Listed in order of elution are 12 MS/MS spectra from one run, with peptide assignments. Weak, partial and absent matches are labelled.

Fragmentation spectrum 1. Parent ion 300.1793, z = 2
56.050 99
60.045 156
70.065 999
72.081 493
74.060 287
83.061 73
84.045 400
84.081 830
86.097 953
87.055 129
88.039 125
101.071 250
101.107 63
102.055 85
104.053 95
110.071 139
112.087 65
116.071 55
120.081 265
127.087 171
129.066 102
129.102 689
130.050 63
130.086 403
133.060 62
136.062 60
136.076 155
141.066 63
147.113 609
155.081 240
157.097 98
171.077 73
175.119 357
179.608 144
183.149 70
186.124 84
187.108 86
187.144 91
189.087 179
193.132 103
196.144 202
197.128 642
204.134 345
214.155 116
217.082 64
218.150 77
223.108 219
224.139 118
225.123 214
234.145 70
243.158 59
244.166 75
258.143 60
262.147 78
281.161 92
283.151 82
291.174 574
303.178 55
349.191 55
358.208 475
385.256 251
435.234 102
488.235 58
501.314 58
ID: unassigned

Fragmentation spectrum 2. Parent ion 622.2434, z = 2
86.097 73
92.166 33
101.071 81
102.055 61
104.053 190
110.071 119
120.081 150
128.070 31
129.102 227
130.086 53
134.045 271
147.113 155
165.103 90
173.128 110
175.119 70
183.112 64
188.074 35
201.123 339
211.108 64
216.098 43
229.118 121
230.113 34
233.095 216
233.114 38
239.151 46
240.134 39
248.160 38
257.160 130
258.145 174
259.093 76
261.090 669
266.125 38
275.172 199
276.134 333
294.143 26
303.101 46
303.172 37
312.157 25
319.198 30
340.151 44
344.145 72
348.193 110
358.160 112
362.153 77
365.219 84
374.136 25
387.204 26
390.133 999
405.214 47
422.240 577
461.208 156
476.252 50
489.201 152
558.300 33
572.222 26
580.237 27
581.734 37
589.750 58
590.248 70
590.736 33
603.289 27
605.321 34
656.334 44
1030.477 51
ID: unassigned

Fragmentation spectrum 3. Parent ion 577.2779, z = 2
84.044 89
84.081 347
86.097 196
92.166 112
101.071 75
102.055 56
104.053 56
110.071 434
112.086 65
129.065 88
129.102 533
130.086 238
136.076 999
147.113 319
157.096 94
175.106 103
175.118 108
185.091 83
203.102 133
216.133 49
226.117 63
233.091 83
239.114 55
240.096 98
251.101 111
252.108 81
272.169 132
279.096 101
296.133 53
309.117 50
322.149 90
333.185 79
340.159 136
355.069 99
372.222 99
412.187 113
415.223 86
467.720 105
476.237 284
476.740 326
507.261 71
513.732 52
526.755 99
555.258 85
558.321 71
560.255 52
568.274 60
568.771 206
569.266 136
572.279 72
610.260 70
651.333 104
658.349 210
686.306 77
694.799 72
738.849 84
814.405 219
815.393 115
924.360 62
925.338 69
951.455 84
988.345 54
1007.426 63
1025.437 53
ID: TGAEC[Carbamidomethyl]KQTMK
Estimated probability: 0.45
Peak labels:
E-18 immonium: 84.044
K-17 immonium: 84.081
Q immonium: 101.071
E immonium: 102.055
M immonium: 104.053
y1-18: 129.102
y1-17: 130.086
y1: 147.113
y4: 507.261
y9^2+: 526.755
parent-18^2+: 568.274
b9: 1007.426

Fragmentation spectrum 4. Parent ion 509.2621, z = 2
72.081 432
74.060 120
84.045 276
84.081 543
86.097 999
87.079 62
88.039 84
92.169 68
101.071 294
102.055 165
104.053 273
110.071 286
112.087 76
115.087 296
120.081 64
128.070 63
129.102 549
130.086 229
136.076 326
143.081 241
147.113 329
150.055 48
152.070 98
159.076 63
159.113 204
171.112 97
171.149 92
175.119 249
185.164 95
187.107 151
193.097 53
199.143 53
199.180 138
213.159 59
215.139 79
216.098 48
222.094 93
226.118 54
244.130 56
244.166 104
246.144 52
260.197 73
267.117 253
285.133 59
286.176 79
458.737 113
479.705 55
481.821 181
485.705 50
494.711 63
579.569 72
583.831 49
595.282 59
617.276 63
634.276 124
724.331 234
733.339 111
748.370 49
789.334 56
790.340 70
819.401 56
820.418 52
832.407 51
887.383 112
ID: unassigned

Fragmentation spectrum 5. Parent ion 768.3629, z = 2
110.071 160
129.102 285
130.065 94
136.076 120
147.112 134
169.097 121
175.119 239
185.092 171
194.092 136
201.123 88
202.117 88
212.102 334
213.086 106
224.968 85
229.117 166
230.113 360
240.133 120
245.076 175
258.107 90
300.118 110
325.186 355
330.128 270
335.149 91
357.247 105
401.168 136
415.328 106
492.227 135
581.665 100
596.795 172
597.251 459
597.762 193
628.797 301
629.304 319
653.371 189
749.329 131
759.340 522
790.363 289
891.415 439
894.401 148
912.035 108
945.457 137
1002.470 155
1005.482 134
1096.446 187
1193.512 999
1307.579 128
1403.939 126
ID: QTLPSDTSELEC[Carbamidomethyl]R
Estimated probability: 0.85
Modifications: carbamidomethylation on C12
Share of listed intensity explained: 45%
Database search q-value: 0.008
Organism: Mus musculus
Stretches of unproven order: Q1-T2, S5-D6, T7-E11
Peak labels:
y1: 175.119
internal PS: 185.092
a2: 202.117
b2-18: 212.102
b2-17: 213.086
b2: 230.113
internal PSD: 300.118
b3-18: 325.186
y2: 335.149
internal PSDT: 401.168
y10^2+: 597.251
parent-18^2+: 759.340
y7: 894.401
y9: 1096.446
y10: 1193.512

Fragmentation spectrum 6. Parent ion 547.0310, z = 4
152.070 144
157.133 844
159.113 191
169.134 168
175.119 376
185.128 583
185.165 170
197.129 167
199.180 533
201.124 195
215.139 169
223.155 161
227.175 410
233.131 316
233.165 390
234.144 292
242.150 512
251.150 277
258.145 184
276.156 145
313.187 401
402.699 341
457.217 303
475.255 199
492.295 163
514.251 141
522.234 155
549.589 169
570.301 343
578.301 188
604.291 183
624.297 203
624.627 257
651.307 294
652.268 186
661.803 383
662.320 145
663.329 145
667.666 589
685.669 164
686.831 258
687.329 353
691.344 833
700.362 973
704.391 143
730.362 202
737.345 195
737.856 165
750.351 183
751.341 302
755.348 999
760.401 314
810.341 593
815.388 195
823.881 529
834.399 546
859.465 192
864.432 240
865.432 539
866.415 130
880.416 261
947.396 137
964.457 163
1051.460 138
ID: LALQLHPDRNPDDPQAQEK
Estimated probability: 0.95
Modifications: none
Share of listed intensity explained: 36%
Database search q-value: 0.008
Organism: Mus musculus
Stretches of unproven order: L3-Q4, P7-D12, P14-Q15, A16-Q17, E18-K19
Peak labels:
a2: 157.133
b2: 185.128
y2-18: 258.145
y2: 276.156
internal ALQ: 313.187
y4: 475.255
internal LQLH: 492.295
y14^3+: 549.589
y17^3+: 667.666
y18^3+: 691.344
y6: 700.362
y13^2+: 755.348
y7: 815.388
y14^2+: 823.881
y15^2+: 880.416

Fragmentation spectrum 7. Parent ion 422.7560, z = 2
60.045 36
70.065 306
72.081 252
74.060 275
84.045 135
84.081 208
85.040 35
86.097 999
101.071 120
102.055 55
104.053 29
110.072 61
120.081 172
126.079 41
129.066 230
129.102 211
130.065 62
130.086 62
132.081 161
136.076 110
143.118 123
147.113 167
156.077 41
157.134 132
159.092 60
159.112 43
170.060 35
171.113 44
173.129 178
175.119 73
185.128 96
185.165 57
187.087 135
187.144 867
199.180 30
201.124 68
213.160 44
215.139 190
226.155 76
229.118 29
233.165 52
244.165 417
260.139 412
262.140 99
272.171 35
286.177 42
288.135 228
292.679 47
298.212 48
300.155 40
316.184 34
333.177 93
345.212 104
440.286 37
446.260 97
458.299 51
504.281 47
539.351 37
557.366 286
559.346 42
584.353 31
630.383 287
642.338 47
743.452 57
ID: TLAILADK
Estimated probability: 0.90
Modifications: none
Share of listed intensity explained: 43%
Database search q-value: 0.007
Organism: Mus musculus
Stretches of unproven order: T1-L2
Peak labels:
a1: 74.060
K-17 immonium: 84.081
L/I immonium: 86.097
y1-18: 129.102
y1-17: 130.086
y1: 147.113
a2: 187.144
b2: 215.139
y2: 262.140
b3: 286.177
internal LAI: 298.212
internal LAD: 300.155
y3: 333.177
y4: 446.260
y5: 559.346
y6: 630.383

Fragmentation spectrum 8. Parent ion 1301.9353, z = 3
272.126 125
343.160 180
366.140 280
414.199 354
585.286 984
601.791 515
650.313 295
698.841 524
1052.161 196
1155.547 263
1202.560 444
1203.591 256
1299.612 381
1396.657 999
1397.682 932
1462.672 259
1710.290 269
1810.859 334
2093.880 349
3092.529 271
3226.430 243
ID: no peptide assigned

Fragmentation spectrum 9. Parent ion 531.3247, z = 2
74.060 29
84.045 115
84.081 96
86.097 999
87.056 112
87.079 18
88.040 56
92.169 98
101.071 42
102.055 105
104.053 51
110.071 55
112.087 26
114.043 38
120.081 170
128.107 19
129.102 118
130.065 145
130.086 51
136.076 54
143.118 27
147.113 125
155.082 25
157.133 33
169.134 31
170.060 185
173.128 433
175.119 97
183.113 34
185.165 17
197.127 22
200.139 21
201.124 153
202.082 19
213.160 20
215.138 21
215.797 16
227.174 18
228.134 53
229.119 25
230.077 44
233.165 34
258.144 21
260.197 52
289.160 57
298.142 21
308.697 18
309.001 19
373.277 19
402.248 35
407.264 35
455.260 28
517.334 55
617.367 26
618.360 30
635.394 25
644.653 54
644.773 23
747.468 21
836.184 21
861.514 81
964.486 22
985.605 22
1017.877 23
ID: SLNLNIFLK
Estimated probability: 0.80
Peak labels:
K-17 immonium: 84.081
L/I immonium: 86.097
N immonium: 87.056
F immonium: 120.081
y1-18: 129.102
y1-17: 130.086
y1: 147.113
a2: 173.128
b2-18: 183.113
internal LN-28: 200.139
b2: 201.124
internal LN: 228.134
y2: 260.197
b3-17: 298.142
y3: 407.264
internal LNLN: 455.260
y5-17: 617.367
y6: 747.468
y7: 861.514

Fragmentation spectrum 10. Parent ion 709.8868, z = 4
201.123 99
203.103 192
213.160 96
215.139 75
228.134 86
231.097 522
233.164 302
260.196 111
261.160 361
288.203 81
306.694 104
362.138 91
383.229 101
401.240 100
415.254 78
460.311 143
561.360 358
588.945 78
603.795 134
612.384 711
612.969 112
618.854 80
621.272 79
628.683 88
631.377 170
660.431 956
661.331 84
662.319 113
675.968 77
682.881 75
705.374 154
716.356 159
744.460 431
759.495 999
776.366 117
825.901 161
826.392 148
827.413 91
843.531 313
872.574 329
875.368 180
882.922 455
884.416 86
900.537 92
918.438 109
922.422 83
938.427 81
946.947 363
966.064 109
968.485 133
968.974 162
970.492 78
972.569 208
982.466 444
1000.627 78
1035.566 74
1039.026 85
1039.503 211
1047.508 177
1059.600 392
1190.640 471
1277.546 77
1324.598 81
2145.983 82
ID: no confident match

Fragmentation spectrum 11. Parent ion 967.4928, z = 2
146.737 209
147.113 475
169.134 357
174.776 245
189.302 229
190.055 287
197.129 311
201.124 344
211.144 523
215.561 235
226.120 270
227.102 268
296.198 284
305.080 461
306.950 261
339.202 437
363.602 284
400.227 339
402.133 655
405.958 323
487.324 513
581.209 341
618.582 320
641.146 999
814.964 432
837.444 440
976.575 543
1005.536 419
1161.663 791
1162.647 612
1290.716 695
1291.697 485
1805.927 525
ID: no peptide assigned

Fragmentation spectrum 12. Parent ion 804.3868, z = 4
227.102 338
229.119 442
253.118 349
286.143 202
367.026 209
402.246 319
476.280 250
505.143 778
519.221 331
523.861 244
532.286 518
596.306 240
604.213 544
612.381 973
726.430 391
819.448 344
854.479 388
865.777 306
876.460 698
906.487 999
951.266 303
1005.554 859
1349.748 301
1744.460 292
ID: none found

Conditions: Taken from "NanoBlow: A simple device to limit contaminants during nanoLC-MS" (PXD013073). Organism: Mus musculus. The study tests a simple gas-curtain device (NanoBlow) that keeps contaminant ions out of the mass spectrometer inlet during nanoLC-MS. A mouse brain tryptic digest was injected repeatedly at two peptide loads to follow contaminant build-up and peptide identifications over many injections. Sample details: material: brain tryptic digest; dose: 100 ng peptide injected. Proteolysis: trypsin. The mass spectrometer used was Q Exactive, with HCD as the fragmentation method.